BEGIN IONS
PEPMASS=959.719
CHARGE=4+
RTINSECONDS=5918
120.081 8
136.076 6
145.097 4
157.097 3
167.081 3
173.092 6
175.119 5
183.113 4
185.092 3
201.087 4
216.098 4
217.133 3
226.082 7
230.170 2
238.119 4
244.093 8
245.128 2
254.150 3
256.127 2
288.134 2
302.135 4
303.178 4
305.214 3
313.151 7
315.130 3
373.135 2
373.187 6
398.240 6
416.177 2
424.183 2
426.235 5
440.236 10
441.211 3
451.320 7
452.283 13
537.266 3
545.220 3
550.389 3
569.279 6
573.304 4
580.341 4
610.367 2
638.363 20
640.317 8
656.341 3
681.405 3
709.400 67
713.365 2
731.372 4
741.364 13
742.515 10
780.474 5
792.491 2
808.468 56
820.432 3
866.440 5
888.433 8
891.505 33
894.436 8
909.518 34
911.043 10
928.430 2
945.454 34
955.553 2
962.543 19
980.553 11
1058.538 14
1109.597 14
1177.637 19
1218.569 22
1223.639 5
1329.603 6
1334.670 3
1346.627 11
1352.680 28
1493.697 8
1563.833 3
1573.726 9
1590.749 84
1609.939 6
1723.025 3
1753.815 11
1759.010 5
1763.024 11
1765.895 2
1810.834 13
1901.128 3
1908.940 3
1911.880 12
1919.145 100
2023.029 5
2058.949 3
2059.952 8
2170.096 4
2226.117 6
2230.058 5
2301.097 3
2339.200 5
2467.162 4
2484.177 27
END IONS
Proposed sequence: [TMTpro]-FWAVTAENEPSAGLFTGYPFQC[Carbamidomethyl]LGFTAEHQR (prob. 0.99)
PTMs: a TMTpro tag on the N-terminus and carbamidomethylation on C22 | Formula: C170[13C]7H252N42[15N]2O50S | Monoisotopic mass: 3834.8425 Da | Explained intensity: 72% | Cleavages seen: 26 of 30 | Species: Rattus norvegicus | Measured neutral mass: 3834.847 Da
Fragment assignments:
* 175.119 = y1
* 303.178 = y2
* 440.236 = y3
* 569.279 = y4
* 640.317 = y5
* 741.364 = y6
* 888.433 = y7
* 945.454 = y8
* 1058.538 = y9
* 1218.569 = y10
* 1346.627 = y11
* 1493.697 = y12
* 1590.749 = y13
* 1753.815 = y14
* 1810.834 = y15
* 1911.880 = y16
* 2058.949 = y17
* 2484.177 = y22
* 452.283 = b1
* 638.363 = b2
* 709.400 = b3
* 808.468 = b4
* 909.518 = b5
* 980.553 = b6
* 1109.597 = b7
* 1223.639 = b8
* 1352.680 = b9
* 928.430 = y8-NH3
* 1329.603 = y11-NH3
* 1573.726 = y13-NH3
* 2467.162 = y22-NH3
* 891.505 = b5-H2O
* 962.543 = b6-H2O
* 1334.670 = b9-H2O
* 610.367 = a2
* 681.405 = a3
* 780.474 = a4
* 145.097 = int(TA-CO)
* 157.097 = int(PS-CO)
* 167.081 = int(PS-H2O)
* 173.092 = int(TA)
* 185.092 = int(PS)
* 201.087 = int(AE)
* 216.098 = int(SAG)
* 217.133 = int(PF-CO)
* 226.082 = int(EN-H2O)
* 238.119 = int(PSA-H2O)
* 244.093 = int(EN)
* 245.128 = int(PF)
* 256.127 = int(PSA)
* 302.135 = int(TAE)
* 313.151 = int(PSAG)
* 315.130 = int(AEN)
* 373.135 = int(ENE)
* 373.187 = int(PFQ)
* 416.177 = int(TAEN)
* 426.235 = int(PSAGL)
* 573.304 = int(PSAGLF)
* 120.081 = F immonium
* 136.076 = Y immonium
* 305.214 = cleaved tag

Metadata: Sample: Rattus norvegicus. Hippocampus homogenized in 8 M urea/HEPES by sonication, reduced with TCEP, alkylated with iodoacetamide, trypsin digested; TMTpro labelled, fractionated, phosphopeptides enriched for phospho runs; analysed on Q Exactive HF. Digestion of the proteins employed trypsin. Tandem mass spectra were obtained on Q Exactive HF.